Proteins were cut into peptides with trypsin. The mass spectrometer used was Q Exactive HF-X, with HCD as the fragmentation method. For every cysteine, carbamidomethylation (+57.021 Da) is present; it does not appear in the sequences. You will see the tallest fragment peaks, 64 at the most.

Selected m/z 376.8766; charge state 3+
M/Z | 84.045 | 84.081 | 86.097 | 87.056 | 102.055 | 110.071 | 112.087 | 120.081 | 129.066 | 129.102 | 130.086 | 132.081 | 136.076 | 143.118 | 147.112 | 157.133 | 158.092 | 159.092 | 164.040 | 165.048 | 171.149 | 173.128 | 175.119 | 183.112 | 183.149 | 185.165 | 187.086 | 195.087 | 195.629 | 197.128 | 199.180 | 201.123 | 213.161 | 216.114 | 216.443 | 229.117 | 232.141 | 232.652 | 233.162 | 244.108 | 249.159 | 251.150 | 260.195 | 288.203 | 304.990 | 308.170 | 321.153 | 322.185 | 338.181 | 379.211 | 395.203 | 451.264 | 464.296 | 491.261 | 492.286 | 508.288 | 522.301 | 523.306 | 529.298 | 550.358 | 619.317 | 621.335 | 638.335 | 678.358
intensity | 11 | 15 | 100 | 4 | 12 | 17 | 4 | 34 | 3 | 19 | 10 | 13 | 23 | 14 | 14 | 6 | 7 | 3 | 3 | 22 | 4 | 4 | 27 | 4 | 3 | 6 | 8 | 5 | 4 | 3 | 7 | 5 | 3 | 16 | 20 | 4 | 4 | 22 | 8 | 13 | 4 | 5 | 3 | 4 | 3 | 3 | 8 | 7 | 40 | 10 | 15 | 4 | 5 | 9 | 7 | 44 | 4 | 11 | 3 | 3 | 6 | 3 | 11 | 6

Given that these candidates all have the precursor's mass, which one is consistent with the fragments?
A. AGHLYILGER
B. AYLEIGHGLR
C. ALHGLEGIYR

C, namely ALHGLEGIYR. Matched b and y ions stand at 4 for A, 3 for B and 10 for C.

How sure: confident
Fragment ions: y1 = 175.119, y2 = 338.181, y3 = 451.264, y4 = 508.288, y9(2+) = 529.298, b3 = 322.185, b4 = 379.211, b5 = 492.286, b6 = 621.335, b7 = 678.358, y1-17 = 158.092, y2-17 = 321.153, y4-17 = 491.261, y5-18 = 619.317, a2 = 157.133, a5 = 464.296, internal HG = 195.087, internal LH = 251.150, internal LHG = 308.170, immonium E-18 = 84.045, immonium L/I = 86.097, immonium E = 102.055, immonium H = 110.071, immonium R-17 = 112.087, immonium Y = 136.076